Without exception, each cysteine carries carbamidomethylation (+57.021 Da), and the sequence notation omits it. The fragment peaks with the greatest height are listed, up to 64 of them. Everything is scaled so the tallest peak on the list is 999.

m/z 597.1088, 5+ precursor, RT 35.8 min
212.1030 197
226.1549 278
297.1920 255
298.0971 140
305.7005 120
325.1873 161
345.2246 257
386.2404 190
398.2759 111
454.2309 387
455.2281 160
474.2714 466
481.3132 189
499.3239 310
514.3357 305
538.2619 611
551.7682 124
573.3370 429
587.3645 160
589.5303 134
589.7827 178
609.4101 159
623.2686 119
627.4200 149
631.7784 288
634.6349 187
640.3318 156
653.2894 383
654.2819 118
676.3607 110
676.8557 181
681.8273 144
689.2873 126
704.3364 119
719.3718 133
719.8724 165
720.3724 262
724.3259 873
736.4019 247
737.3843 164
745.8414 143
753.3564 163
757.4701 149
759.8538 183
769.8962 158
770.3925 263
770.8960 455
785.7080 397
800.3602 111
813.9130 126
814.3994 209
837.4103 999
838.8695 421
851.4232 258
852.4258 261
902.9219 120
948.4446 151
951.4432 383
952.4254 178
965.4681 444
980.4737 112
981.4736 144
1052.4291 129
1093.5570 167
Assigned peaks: 538.2619: y(4); 653.2894: y(5); 724.3259: y(6); 837.4103: y(7); 965.4681: y(8); 551.7682: y(9)^2; 631.7784: y(10)^2; 745.8414: y(12)^2; 838.8695: y(14)^2; 902.9219: y(15)^2; 951.4432: y(16)^2; 634.6349: y(16)^3; 753.3564: y(20)^3; 785.7080: y(21)^3; 386.2404: b(4); 514.3357: b(5); 627.4200: b(6); 948.4446: y(8)-NH3; 623.2686: y(10)-NH3^2; 609.4101: b(6)-H2O; 305.7005: b(6)-NH3^2; 212.1030: internal PGG; 226.1549: internal PK; 298.0971: internal CH; 325.1873: internal LPGG; 398.2759: internal GVKL; 454.2309: internal PGGLE; 640.3318: internal PKGELD
Best match: KTGVKLPGGLEPKGELDCHQLADSFRE
Estimated probability: 0.99
Could also be: none close
Intensity explained: 53% | Taxon: Homo sapiens | Neutral mass: 2980.508 Da | Order not shown by the fragments: K1-V4, G8-E11, G14-E15, L16-D17, S24-E27

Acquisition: Species of origin: Homo sapiens. Sample conditions: strain: primary adipose-derived stem cells; medium: StemPro E8 serum- and albumin-free medium; time: 24 h preconditioning; method: nanoUPLC C18 reversed phase, Q Exactive Plus, positive mode, label-free. The spectra were recorded with HCD fragmentation.